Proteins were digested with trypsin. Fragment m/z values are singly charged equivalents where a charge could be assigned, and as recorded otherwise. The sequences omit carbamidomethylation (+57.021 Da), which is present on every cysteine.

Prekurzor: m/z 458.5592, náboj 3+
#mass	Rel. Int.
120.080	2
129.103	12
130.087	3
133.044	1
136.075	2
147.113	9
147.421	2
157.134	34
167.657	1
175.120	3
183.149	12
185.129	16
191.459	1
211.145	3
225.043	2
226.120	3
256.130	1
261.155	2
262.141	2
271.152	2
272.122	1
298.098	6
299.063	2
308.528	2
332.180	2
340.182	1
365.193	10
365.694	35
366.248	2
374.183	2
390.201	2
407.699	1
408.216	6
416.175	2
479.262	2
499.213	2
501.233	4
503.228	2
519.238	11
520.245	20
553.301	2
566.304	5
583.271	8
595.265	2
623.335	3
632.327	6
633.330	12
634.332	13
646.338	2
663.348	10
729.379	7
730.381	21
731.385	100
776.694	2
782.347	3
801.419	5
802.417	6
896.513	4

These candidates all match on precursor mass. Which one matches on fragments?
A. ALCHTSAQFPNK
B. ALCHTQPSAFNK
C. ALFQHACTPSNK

Choice B, ALCHTQPSAFNK. Matched b and y ions: 6 for A, 9 for B and 4 for C.

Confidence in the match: firm, 99%
Assigned peaks: a2 (157.134); b2 (185.129); y1-H2O (129.103); y6 (663.348); y1 (147.113); b5 (583.271); y5 (566.304); y1-NH3 (130.087); y6++ (332.180); y2 (261.155); y4 (479.262); Imm-F (120.080); y10++ (595.265); Imm-C(cam) (133.044); internal PSA (256.130)